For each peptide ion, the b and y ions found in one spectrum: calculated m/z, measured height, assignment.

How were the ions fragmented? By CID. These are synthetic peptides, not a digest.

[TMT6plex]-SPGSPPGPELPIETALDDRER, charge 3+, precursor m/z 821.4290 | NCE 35
230.635(5) <y3++>
288.148(11) <y4++>
304.162(3) <y2+>
317.202(14) <b1+>
345.662(6) <y5++>
402.204(1) <y6++>
414.255(1) <b2+>
460.263(16) <y3+>
471.276(5) <b3+>
488.246(9) <y8++>
552.768(1) <y9++>
558.308(31) <b4+>
575.290(16) <y4+>
609.310(7) <y10++>
655.361(3) <b5+>
657.836(22) <y11++>
690.317(5) <y5+>
714.378(40) <y12++>
752.414(3) <b6+>
778.899(13) <y13++>
803.401(15) <y6+>
809.435(19) <b7+>
827.426(3) <y14++>
855.936(10) <y15++>
874.438(4) <y7+>
904.463(9) <y16++>
906.488(2) <b8+>
952.989(27) <y17++>
975.485(3) <y8+>
996.505(8) <y18++>
1025.016(9) <y19++>
1035.531(19) <b9+>
1073.542(100) <y20++>
1080.063(3) <b19++>
1104.528(2) <y9+>
1144.584(30) <b20++>
1148.615(21) <b10+>
1245.668(4) <b11+>
1314.665(3) <y11+>
1358.752(2) <b12+>
1427.749(2) <y12+>
1487.794(9) <b13+>
1887.990(6) <b17+>

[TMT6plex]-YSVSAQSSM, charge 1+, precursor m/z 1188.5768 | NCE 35
393.234(14) <b1+>
452.181(5) <y4+>
480.266(26) <b2+>
579.334(37) <b3+>
666.366(47) <b4+>
709.319(9) <y7+>
737.403(43) <b5+>
796.351(2) <y8+>
865.462(100) <b6+>
952.494(59) <b7+>
1039.526(42) <b8+>

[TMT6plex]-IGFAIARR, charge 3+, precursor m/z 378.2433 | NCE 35
175.119(58) <y1+>
201.632(5) <y3++>
258.174(27) <y4++>
293.693(18) <y5++>
331.220(8) <y2+>
343.254(6) <b1+>
367.227(6) <y6++>
395.738(19) <y7++>
400.276(31) <b2+>
402.257(58) <y3+>
479.805(91) <b7++>
515.341(15) <y4+>
547.344(72) <b3+>
586.378(3) <y5+>
618.381(100) <b4+>
731.465(14) <b5+>
802.502(7) <b6+>

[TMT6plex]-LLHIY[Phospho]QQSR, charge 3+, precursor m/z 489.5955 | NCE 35
175.119(27) <y1+>
262.151(7) <y2+>
297.202(47) <b3++>
343.254(10) <b1+>
353.744(12) <b4++>
390.210(9) <y3+>
437.695(84) <y6++>
456.338(63) <b2+>
475.259(40) <b5++>
506.224(11) <y7++>
518.268(30) <y4+>
539.288(10) <b6++>
562.766(3) <y8++>
593.397(100) <b3+>
603.318(9) <b7++>
646.834(5) <b8++>
706.481(3) <b4+>
761.298(65) <y5+>
874.382(16) <y6+>
949.511(1) <b5+>

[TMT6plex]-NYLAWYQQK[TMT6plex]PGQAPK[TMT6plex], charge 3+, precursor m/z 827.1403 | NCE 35
344.213(19) <b1+>
376.276(36) <y1+>
413.753(2) <y6++>
473.328(100) <y2+>
507.276(19) <b2+>
544.366(23) <y3+>
592.382(21) <y7++>
620.361(30) <b3+>
656.411(11) <y8++>
672.424(6) <y4+>
691.398(40) <b4+>
720.440(19) <y9++>
729.446(9) <y5+>
801.972(25) <y10++>
875.988(4) <b10++>
877.477(25) <b5+>
895.012(28) <y11++>
904.498(11) <b11++>
930.530(34) <y12++>
968.528(11) <b12++>
987.072(11) <y13++>
1004.046(26) <b13++>
1040.540(11) <b6+>
1052.573(8) <b14++>
1068.604(13) <y14++>
1168.599(17) <b7+>
1183.756(4) <y7+>
1296.657(13) <b8+>
1311.815(45) <y8+>
1653.915(6) <b9+>